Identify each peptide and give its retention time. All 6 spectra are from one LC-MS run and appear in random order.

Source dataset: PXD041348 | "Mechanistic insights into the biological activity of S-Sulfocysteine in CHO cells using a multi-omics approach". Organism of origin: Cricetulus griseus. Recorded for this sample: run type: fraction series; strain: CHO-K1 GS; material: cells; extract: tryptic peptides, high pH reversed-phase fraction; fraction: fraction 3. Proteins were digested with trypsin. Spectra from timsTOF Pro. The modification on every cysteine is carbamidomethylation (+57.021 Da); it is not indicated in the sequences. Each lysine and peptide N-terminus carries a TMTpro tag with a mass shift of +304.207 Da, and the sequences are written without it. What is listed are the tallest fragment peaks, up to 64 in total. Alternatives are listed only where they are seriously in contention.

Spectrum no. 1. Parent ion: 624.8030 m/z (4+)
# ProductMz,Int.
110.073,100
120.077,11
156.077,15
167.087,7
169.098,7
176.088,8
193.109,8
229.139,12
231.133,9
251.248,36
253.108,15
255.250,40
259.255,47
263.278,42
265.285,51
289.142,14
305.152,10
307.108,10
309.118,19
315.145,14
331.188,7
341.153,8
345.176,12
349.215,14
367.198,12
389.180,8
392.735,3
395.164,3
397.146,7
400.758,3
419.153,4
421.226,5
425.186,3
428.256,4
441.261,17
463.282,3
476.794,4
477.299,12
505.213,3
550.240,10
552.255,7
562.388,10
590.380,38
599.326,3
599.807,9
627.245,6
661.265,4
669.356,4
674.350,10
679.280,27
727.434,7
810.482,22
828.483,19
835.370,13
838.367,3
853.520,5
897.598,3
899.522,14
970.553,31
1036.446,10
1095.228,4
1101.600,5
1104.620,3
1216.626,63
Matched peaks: 550.240 (y4); 679.280 (y5); 835.370 (y7); 1036.446 (y10); 477.299 (b2); 590.380 (b3); 727.434 (b4); 828.483 (b5); 899.522 (b6); 970.553 (b7); 1101.600 (b8); 1216.626 (b9); 661.265 (y5-H2O); 810.482 (b5-H2O); 441.261 (b6-H2O^2); 599.807 (b9-H2O^2); 562.388 (a3); 110.073 (Imm-H)
Leading candidate: TAIHTAAMDMLGGSGVESQCR
Match probability: 99%
tR = 103.8 min

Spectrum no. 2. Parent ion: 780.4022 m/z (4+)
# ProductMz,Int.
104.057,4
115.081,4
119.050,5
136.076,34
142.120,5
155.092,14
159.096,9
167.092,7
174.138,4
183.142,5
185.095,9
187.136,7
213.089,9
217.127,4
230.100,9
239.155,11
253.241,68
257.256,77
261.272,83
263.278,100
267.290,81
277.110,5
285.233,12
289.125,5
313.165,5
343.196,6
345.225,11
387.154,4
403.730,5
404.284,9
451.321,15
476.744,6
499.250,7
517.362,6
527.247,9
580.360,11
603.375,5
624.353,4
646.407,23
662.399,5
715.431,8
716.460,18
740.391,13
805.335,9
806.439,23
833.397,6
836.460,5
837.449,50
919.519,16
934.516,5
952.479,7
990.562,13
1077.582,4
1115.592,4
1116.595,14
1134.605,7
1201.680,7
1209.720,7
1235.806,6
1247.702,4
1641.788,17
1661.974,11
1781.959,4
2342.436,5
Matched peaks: 451.321 (y1); 580.360 (y2); 740.391 (y3); 837.449 (y4); 952.479 (y5); 476.744 (y5^2); 1641.788 (y12); 404.284 (b1); 517.362 (b2); 646.407 (b3); 806.439 (b4); 919.519 (b5); 990.562 (b6); 1077.582 (b7); 1134.605 (b8); 1247.702 (b9); 1116.595 (b8-H2O); 527.247 (internal PDGSGI); 136.076 (Imm-Y)
Leading candidate: VLECLASGIVMPDGSGIYDPCEK
Match probability: 99%
tR = 168.3 min

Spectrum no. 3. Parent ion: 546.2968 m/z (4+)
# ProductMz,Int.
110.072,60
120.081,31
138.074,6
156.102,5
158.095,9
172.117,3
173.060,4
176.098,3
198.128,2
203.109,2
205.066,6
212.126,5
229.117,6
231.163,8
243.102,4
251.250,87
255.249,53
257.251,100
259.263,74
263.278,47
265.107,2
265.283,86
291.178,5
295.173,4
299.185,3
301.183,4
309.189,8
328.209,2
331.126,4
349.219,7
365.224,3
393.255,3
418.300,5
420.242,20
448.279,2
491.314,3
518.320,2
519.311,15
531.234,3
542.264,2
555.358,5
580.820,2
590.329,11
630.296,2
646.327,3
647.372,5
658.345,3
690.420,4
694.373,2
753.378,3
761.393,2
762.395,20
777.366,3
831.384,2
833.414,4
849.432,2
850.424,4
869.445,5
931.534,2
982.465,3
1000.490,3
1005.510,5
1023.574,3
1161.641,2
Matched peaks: 1023.574 (y5); 580.820 (y6^2); 420.242 (b1); 519.311 (b2); 647.372 (b4); 762.395 (b5); 158.095 (y1-NH3); 491.314 (a2); 110.072 (Imm-H); 120.081 (Imm-F)
Leading candidate: DVAGDIFHQQCKR
Match probability: 99%
tR = 79.2 min

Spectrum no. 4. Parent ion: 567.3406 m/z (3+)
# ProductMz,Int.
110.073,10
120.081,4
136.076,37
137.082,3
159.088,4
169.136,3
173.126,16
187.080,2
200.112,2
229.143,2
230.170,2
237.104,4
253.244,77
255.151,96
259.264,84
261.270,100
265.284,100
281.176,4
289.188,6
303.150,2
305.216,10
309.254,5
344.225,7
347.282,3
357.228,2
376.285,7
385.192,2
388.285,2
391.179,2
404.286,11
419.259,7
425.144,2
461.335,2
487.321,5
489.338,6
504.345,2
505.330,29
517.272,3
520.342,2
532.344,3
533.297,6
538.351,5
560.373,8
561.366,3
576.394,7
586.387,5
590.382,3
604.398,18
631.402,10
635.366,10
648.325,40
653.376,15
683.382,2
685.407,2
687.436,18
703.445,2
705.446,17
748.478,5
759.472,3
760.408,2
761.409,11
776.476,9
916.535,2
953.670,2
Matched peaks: 538.351 (y2); 653.376 (y3); 404.286 (b1); 505.330 (b2); 604.398 (b3); 705.446 (b4); 776.476 (b5); 520.342 (y2-H2O); 635.366 (y3-H2O); 487.321 (b2-H2O); 586.387 (b3-H2O); 687.436 (b4-H2O); 916.535 (b7-H2O); 376.285 (a1); 305.216 (cleaved tag)
Leading candidate: VTVTAASLDSK
Match probability: 99%
tR = 97.6 min

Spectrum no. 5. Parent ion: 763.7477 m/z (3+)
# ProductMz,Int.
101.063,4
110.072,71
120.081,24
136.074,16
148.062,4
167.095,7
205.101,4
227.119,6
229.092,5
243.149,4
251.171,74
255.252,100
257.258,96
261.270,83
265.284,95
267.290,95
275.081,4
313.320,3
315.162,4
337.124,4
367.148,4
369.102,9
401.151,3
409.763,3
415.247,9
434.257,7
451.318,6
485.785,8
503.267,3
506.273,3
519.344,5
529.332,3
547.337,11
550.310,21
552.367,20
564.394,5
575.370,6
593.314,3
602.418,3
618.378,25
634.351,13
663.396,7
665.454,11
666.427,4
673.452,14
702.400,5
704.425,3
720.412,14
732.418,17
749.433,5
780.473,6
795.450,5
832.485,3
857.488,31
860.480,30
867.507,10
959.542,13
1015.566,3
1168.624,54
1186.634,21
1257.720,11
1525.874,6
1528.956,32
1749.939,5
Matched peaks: 451.318 (y1); 552.367 (y2); 665.454 (y3); 780.473 (y4); 867.507 (y5); 434.257 (b1); 547.337 (b2); 618.378 (b3); 732.418 (b4); 860.480 (b5); 959.542 (b6); 529.332 (b2-H2O); 519.344 (a2); 704.425 (a4); 832.485 (a5); 120.081 (Imm-F)
Leading candidate: ELANQVSNDFSDITK
Match probability: 99%
tR = 126.9 min

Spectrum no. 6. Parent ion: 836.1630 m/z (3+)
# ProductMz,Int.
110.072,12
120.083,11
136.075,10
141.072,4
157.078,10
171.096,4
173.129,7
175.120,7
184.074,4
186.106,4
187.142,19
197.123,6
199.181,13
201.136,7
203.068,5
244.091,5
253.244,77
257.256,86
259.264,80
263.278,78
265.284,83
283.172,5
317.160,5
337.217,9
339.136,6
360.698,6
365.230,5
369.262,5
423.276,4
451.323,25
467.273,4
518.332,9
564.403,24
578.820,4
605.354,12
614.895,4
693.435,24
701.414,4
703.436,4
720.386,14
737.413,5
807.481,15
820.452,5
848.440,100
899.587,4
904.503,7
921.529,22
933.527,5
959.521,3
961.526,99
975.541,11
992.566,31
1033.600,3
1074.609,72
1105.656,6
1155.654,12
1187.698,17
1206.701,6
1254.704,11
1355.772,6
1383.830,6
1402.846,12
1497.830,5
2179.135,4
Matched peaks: 451.323 (y1); 564.403 (y2); 693.435 (y3); 807.481 (y4); 921.529 (y5); 992.566 (y6); 1105.656 (y7); 1206.701 (y8); 518.332 (b2); 605.354 (b3); 720.386 (b4); 848.440 (b5); 961.526 (b6); 1074.609 (b7); 1187.698 (b8); 904.503 (y5-NH3); 975.541 (y6-NH3); 1383.830 (b10-H2O); 820.452 (a5); 933.527 (a6); 203.068 (internal SD); 244.091 (internal DQ)
Leading candidate: NVSDQILLITLANNELK
Match probability: 99%
tR = 166.9 min